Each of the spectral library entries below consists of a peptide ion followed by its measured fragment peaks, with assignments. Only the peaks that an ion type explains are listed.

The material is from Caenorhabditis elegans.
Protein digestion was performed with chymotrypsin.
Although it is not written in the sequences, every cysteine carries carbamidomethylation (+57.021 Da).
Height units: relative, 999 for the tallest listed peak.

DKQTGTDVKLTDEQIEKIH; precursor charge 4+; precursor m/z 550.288
156.077 999 y1
187.145 223 internal LT-28
197.129 68 internal LT-18
215.140 143 internal LT
217.082 163 internal TD
226.119 343 b2-18
228.171 68 internal VK
230.114 76 internal QT
240.135 286 internal EK-18
243.134 75 internal IE
244.130 285 b2
245.077 83 internal DE
258.145 98 internal EK
269.161 423 y2
354.178 119 b3-18
371.230 253 internal IEK
372.189 277 b3
397.257 307 y3
458.263 114 internal KLTD
473.238 101 b4
484.315 192 internal IEKI
508.290 249 y4-18
526.300 591 y4
530.260 87 b5
631.307 97 b6
639.385 619 y5
728.324 132 b7-18
746.334 257 b7
749.432 103 y6-18
750.417 156 y6-17
767.442 110 y6
826.432 80 y14-17^2
827.391 79 b8-18
845.404 144 b8
878.476 151 y7-18
1011.512 171 y8
1112.562 293 y9
1187.627 75 b11
1207.645 103 y10-18
1225.646 189 y10
1284.644 80 b12-18
1302.660 177 b12
1353.743 198 y11
1937.004 67 y17-18
ID confidence: 0.99